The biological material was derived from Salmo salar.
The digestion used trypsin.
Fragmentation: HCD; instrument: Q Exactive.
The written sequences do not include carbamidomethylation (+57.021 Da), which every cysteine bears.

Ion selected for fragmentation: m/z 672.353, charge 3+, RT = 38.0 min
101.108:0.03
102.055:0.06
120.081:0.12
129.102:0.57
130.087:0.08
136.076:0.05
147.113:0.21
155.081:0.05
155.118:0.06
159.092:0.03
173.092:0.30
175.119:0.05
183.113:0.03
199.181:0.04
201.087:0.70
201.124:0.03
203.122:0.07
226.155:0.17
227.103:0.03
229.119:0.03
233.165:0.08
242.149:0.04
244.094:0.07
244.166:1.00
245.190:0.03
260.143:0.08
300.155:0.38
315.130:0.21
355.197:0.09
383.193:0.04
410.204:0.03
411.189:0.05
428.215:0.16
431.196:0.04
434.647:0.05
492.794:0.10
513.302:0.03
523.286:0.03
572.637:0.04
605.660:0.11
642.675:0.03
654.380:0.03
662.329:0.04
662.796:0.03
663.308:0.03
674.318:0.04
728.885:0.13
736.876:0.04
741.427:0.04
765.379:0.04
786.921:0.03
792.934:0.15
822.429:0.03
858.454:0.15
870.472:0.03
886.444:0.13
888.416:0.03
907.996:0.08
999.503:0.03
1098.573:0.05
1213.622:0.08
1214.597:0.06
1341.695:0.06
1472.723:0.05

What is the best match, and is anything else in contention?
- AEVMKDVEELRTQLEPK (0.99)

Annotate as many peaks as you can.
147.113 -> y1 | 244.166 -> y2 | 492.794 -> y8^2+ | 728.885 -> y12^2+ | 792.934 -> y13^2+ | 858.454 -> y14^2+ | 572.637 -> y14^3+ | 907.996 -> y15^2+ | 605.660 -> y15^3+ | 201.087 -> b2 | 300.155 -> b3 | 431.196 -> b4 | 674.318 -> b6 | 765.379 -> b13^2+ | 886.444 -> b15^2+ | 129.102 -> y1-18 | 130.087 -> y1-17 | 226.155 -> y2-18 | 355.197 -> y3-18 | 173.092 -> a2 | 201.124 -> int EV-28 | 227.103 -> int EP | 229.119 -> int EV | 242.149 -> int QL | 260.143 -> int MK | 101.108 -> K immonium | 102.055 -> E immonium